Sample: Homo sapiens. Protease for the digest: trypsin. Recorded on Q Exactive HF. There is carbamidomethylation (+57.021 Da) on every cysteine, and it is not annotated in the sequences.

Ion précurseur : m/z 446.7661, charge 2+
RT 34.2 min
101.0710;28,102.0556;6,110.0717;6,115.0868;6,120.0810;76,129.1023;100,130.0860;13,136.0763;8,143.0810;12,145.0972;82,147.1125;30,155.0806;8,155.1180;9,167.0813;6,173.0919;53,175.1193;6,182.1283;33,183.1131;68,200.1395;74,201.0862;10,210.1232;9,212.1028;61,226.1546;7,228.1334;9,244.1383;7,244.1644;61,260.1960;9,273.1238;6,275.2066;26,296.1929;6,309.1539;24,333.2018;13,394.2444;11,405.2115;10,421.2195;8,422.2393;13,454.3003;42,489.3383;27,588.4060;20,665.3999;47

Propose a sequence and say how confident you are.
{"QVPNPLPK": "high"}

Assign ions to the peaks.
101.0710: a1
129.1023: y1-18
130.0860: y1-17
147.1125: y1
200.1395: a2
210.1232: b2-18
226.1546: y2-18
228.1334: b2
244.1644: y2
309.1539: int. PNP
333.2018: y6^2
421.2195: b4-18
422.2393: int. PNPL
454.3003: y4
665.3999: y6

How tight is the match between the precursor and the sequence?
Referenced to the computed m/z of 446.7662, the error is -0.2 ppm.